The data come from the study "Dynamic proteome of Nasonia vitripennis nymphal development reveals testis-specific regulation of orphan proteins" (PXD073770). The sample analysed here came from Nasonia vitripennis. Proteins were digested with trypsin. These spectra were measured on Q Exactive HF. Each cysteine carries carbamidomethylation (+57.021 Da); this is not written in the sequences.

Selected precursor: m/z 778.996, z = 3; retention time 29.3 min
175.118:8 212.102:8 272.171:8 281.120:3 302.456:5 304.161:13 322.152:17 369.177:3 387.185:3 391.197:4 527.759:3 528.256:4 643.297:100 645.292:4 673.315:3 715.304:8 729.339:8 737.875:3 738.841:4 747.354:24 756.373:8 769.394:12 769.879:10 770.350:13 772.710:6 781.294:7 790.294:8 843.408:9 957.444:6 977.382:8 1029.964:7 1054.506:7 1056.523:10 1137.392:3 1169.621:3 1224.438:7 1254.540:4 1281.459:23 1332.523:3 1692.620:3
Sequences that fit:
- DGSDETRSECSGPNSLPCNPR - 0.99
Elemental formula: C89H143N31O39S2
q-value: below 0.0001
Residues whose order the peaks leave open: D1-E9, P17-N19
Assigned peaks: {"175.12": "y1+ +R", "272.17": "y2+ +P", "643.30": "y5+ +PCN", "322.15": "y5++", "756.37": "y6+ +L", "843.41": "y7+ +S", "957.44": "y8+ +N", "1054.51": "y9+ +P", "527.76": "y9++", "977.38": "b9+", "1137.39": "b10+ +C", "1224.44": "b11+ +S", "1281.46": "b12+ +G", "790.29": "b15++ +PNS", "781.29": "b15-H2O++", "212.10": "PN internal", "528.26": "y9++ 13C"}